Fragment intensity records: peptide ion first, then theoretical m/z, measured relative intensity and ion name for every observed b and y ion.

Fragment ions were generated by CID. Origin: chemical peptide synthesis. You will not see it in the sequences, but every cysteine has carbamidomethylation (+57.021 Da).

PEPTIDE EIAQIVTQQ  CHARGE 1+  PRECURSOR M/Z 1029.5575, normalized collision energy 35
[376.183, 40] y(3)+|[442.230, 70] b(4)+|
[475.251, 100] y(4)+|[555.314, 170] b(5)+|
[588.335, 80] y(5)+|[654.382, 500] b(6)+|
[716.394, 120] y(6)+|[755.430, 290] b(7)+|
[787.431, 140] y(7)+|[883.488, 1000] b(8)+|
[900.515, 30] y(8)+

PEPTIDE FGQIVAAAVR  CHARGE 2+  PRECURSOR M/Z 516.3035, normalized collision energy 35
[175.119, 40] y(1)+|[205.097, 30] b(2)+|
[274.187, 140] y(2)+|[293.687, 10] y(6)++|
[333.156, 380] b(3)+|[345.224, 240] y(3)+|
[414.259, 170] y(8)++|[416.262, 360] y(4)+|
[442.769, 60] y(9)++|[446.240, 380] b(4)+|
[487.299, 770] y(5)+|[545.308, 350] b(5)+|
[586.367, 1000] y(6)+|[616.345, 220] b(6)+|
[687.382, 130] b(7)+|[699.451, 510] y(7)+|
[758.420, 120] b(8)+|[827.510, 40] y(8)+|
[857.488, 70] b(9)+|[884.531, 40] y(9)+

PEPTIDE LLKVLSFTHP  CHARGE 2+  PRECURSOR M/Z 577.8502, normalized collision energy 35
[227.175, 70] b(2)+|[351.184, 30] y(6)++|
[354.177, 170] y(3)+|[355.270, 170] b(3)+|
[451.789, 20] b(8)++|[454.339, 700] b(4)+|
[464.766, 1000] y(8)++|[501.246, 100] y(4)+|
[520.319, 20] b(9)++|[521.308, 370] y(9)++|
[567.423, 370] b(5)+|[588.278, 440] y(5)+|
[654.455, 100] b(6)+|[701.362, 980] y(6)+|
[800.430, 840] y(7)+|[801.523, 370] b(7)+|
[928.525, 270] y(8)+|[1041.609, 80] y(9)+

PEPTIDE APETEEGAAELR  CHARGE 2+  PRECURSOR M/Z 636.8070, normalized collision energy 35
[288.203, 290] y(2)+|[298.140, 100] b(3)+|
[399.187, 60] b(4)+|[417.246, 140] y(3)+|
[488.283, 290] y(4)+|[528.230, 170] b(5)+|
[552.762, 10] y(10)++|[559.320, 140] y(5)+|
[601.288, 1000] y(11)++|[616.341, 640] y(6)+|
[657.273, 160] b(6)+|[714.294, 40] b(7)+|
[745.384, 610] y(7)+|[785.331, 80] b(8)+|
[856.368, 80] b(9)+|[874.427, 340] y(8)+|
[975.474, 520] y(9)+|[985.411, 150] b(10)+|
[1098.495, 30] b(11)+|[1104.517, 240] y(10)+

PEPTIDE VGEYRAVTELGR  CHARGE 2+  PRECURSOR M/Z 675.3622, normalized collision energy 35
[232.140, 10] y(2)+|[286.140, 20] b(3)+|
[345.224, 210] y(3)+|[438.732, 20] b(8)++|
[451.264, 20] y(8)++|[474.267, 40] y(4)+|
[503.254, 20] b(9)++|[532.796, 1000] y(9)++|
[559.796, 10] b(10)++|[575.315, 120] y(5)+|
[588.306, 40] b(11)++|[597.317, 60] y(10)++|
[605.304, 80] b(5)+|[625.828, 40] y(11)++|
[745.420, 190] y(7)+|[775.410, 60] b(7)+|
[876.457, 30] b(8)+|[1005.500, 280] b(9)+|
[1118.584, 50] b(10)+|[1175.605, 70] b(11)+|
[1193.627, 40] y(10)+

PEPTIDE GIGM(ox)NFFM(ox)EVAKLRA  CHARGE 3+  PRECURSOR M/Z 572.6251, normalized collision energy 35
[171.113, 20] b(2)+|[228.134, 20] b(3)+|
[375.170, 30] b(4)+|[467.263, 60] y(8)++|
[489.213, 20] b(5)+|[540.797, 310] y(9)++|
[558.372, 20] y(5)+|[614.331, 110] y(10)++|
[636.281, 10] b(6)+|[671.353, 290] y(11)++|
[744.871, 110] y(12)++|[773.381, 1000] y(13)++

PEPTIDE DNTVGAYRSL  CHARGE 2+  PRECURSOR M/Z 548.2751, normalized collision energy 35
[219.134, 50] y(2)+|[230.077, 60] b(2)+|
[331.125, 110] b(3)+|[375.235, 100] y(3)+|
[430.193, 200] b(4)+|[433.740, 20] y(8)++|
[439.212, 20] b(8)++|[482.728, 70] b(9)++|
[487.215, 30] b(5)+|[538.298, 170] y(4)+|
[558.252, 20] b(6)+|[609.336, 80] y(5)+|
[666.357, 1000] y(6)+|[721.315, 20] b(7)+|
[765.425, 180] y(7)+|[866.473, 70] y(8)+|
[877.416, 130] b(8)+|[964.448, 20] b(9)+

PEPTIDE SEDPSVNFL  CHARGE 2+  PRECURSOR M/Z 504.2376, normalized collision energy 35
[217.082, 30] b(2)+|[279.170, 120] y(2)+|
[332.109, 70] b(3)+|[393.213, 720] y(3)+|
[429.162, 210] b(4)+|[492.282, 90] y(4)+|
[516.194, 50] b(5)+|[579.314, 20] y(5)+|
[615.262, 1000] b(6)+|[676.366, 110] y(6)+|
[729.305, 160] b(7)+|[791.393, 20] y(7)+|
[876.373, 290] b(8)+

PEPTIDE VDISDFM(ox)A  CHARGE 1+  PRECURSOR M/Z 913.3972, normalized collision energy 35
[384.159, 160] y(3)+|[415.219, 10] b(4)+|
[499.186, 90] y(4)+|[530.246, 50] b(5)+|
[586.218, 250] y(5)+|[677.314, 720] b(6)+|
[699.302, 280] y(6)+|[814.329, 70] y(7)+|
[824.349, 1000] b(7)+

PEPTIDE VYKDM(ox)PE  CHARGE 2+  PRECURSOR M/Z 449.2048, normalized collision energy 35
[245.113, 330] y(2)+|[263.139, 260] b(2)+|
[375.678, 60] b(6)++|[391.234, 60] b(3)+|
[392.149, 70] y(3)+|[399.671, 30] y(6)++|
[506.261, 60] b(4)+|[507.176, 70] y(4)+|
[635.271, 1000] y(5)+|[653.296, 300] b(5)+|
[750.349, 10] b(6)+|[798.334, 210] y(6)+